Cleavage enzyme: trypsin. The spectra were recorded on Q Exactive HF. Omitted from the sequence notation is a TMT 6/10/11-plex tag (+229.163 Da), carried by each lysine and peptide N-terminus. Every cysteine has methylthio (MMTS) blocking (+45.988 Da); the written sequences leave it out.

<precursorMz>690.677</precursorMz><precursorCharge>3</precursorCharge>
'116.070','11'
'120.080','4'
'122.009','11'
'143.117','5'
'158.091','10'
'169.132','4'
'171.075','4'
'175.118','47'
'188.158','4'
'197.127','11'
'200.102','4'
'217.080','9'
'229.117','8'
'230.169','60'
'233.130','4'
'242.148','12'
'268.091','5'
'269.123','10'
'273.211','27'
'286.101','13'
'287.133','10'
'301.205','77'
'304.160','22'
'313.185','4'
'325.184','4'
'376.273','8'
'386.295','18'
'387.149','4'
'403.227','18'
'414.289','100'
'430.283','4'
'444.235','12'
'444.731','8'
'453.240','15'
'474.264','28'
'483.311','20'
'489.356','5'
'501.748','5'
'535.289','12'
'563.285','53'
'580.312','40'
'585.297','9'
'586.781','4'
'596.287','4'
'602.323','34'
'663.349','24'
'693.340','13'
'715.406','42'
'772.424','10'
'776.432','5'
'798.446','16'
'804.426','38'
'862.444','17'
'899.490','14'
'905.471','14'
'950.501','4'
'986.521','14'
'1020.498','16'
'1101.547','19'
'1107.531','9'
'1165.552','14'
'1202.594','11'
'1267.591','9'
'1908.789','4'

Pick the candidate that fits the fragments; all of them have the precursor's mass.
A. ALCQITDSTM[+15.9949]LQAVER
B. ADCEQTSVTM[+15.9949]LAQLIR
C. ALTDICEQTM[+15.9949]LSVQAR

A, which is ALCQITDSTM[+15.9949]LQAVER. b and y ions that find a matching peak: 15 for A, 2 for B and 3 for C.

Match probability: 99%
Assignments: 158.091: y1-17, 175.118: y1, 200.102: internal-QA, 217.080: internal-TD, 229.117: internal-VE, 230.169: whole tag, 242.148: internal-QI, 273.211: a1, 287.133: y2-17, 301.205: b1, 304.160: y2, 313.185: internal-LQA, 386.295: a2, 403.227: y3, 414.289: b2, 474.264: y4, 535.289: a3, 563.285: b3, 585.297: y5-17, 602.323: y5, 715.406: y6, 776.432: a5, 798.446: y7-64, 804.426: b5, 862.444: y7, 899.490: y8-64, 905.471: b6, 986.521: y9-64, 1020.498: b7, 1101.547: y10-64, 1107.531: b8, 1165.552: y10, 1202.594: y11-64